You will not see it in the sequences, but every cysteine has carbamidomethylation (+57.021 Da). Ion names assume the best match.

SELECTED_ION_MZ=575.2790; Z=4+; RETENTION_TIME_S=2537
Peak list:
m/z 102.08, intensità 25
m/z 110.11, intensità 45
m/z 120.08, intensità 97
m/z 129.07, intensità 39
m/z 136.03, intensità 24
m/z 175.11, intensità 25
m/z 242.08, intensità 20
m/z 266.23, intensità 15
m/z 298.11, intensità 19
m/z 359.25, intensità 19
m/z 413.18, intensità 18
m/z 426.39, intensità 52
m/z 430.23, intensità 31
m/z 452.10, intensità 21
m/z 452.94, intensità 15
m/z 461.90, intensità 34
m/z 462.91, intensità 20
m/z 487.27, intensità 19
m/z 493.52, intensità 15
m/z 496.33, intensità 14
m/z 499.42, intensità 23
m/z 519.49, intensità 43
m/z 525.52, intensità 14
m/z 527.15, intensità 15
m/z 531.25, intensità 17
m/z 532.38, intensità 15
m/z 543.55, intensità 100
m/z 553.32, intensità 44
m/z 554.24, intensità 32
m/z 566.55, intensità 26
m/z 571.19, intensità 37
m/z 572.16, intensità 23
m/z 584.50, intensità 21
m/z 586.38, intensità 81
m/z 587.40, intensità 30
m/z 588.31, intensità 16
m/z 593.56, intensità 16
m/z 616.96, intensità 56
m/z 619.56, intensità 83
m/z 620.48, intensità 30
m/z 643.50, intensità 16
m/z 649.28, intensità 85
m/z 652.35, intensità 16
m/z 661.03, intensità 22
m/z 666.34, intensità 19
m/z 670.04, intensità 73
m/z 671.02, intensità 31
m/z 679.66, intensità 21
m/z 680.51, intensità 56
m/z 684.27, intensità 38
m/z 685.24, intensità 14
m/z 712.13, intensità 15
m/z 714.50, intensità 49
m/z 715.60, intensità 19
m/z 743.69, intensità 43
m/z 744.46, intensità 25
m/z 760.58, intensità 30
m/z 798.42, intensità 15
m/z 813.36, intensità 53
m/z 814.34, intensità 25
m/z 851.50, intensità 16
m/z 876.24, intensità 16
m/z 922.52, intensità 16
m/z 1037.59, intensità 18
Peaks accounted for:
175.11 y1 +R
359.25 y3 +PS
430.23 y4 +A
586.38 y6 +GV
714.50 y7 +K
851.50 y8 +H
426.39 y8²⁺
922.52 y9 +A
461.90 y9²⁺
1037.59 y10 +D
519.49 y10²⁺
619.56 y12²⁺ +SI
670.04 y13²⁺ +T
743.69 y14²⁺ +F
298.11 b2 +CH
413.18 b3 +D
571.19 b5 +GT
684.27 b6 +L
813.36 b7 +E
531.25 b9²⁺ +FT
661.03 y13-H2O²⁺
452.10 b4-H2O
666.34 b6-H2O
110.11 immonium H
120.08 immonium F
587.40 y6+i
685.24 b6+i
715.60 y7+i
814.34 b7+i
Candidate peptides:
* CHDGTLEFTSIDAHKGVAPSR - 99%
PTMs: only the fixed ones | Molecular formula: C97H152N30O33S | Monoisotopic mass: 2297.0859 Da | Bond coverage: 15 of 20 | Measured neutral mass: 2297.087 Da | Order taken from the database: C1-H2, G4-T5, S10-I11, G16-V17, P19-S20

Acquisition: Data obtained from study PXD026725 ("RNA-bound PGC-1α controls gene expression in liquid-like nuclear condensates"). Sample organism: Mus musculus. The study asks how the C-terminal domain of the transcriptional coactivator PGC-1α binds RNA and assembles protein complexes in muscle cells. Recombinant His-tagged PGC-1α CTD was used to pull down interacting proteins from C2C12 myotube nuclear extracts, with or without RNase treatment, against no-bait controls; TMT proteomics was also performed. Proteolytic enzyme: trypsin. Fragment masses are of low resolution, good to about 0.5 m/z.